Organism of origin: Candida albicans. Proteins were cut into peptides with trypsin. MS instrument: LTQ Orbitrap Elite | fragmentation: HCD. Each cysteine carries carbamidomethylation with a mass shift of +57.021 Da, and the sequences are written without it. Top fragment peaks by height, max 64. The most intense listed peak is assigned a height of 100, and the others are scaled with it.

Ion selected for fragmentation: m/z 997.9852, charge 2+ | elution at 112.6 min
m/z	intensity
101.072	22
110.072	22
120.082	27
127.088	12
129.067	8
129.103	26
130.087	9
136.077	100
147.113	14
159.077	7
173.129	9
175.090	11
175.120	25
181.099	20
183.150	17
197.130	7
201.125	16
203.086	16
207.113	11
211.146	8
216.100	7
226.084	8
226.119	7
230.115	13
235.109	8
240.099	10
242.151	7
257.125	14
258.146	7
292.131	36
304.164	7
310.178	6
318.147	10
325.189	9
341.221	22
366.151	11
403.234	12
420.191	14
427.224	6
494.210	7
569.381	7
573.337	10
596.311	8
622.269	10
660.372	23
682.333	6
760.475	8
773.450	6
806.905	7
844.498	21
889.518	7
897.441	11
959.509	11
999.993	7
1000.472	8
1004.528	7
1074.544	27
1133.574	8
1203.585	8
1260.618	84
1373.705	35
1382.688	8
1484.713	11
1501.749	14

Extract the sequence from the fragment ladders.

The precursor has m/z 997.9852 and charge 2+, which gives a neutral mass of 1993.956 Da.

y series from the C-terminal end, starting value H2O + H+ (19.018):
y1 175.120: +156.102 = R
y2 304.164: +129.044 = E
y3 403.234: +99.070 = V
y5 573.337: +170.103 = maybe A + V, or G + L/I; order not shown
y6 660.372: +87.035 = S
y7 773.450: +113.078 = L/I
y8 844.498: +71.048 = A
y9 959.509: +115.011 = D
y10 1074.544: +115.035 = D
y11 1203.585: +129.041 = E
y12 1260.618: +57.033 = G
y13 1373.705: +113.087 = L/I
y14 1501.749: +128.044 = Q
Intact peptide (MH+) less the final y ion: 493.21 = a gap, left open

b series, read from the N-terminus, starting from a proton (1.007):
b2 203.086: +202.079 = maybe A + M, or D + S, or T + T; order not shown
b3 366.151: +163.065 = Y
b4 494.210: +128.059 = Q
b5 622.269: +128.059 = Q

What the steps support is <202.079>YQQLGEDDALS<170.103>VER; they leave the rest open. L = Leu or Ile.

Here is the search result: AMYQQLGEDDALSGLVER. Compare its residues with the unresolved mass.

202.079 = AM (calculated 202.078)
170.103 = GL (calculated 170.106)
Whole peptide: calculated 1993.942 Da, measured 1993.956.

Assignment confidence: 99%
Ion assignments:
imm(Q): 101.072
imm(Y): 136.077
internal LS-CO: 173.129
a2: 175.090
y1: 175.120
internal LS: 201.125
b2: 203.086
internal QL: 242.151
internal QQ: 257.125
internal LSG: 258.146
internal YQ: 292.131
y2: 304.164
b3: 366.151
y3: 403.234
internal YQQ: 420.191
b4: 494.210
y5: 573.337
b5: 622.269
y6: 660.372
y7: 773.450
y15-NH3^2: 806.905
y8: 844.498
y9: 959.509
y10: 1074.544
y11: 1203.585
y12: 1260.618
y13: 1373.705
y14-NH3: 1484.713
y14: 1501.749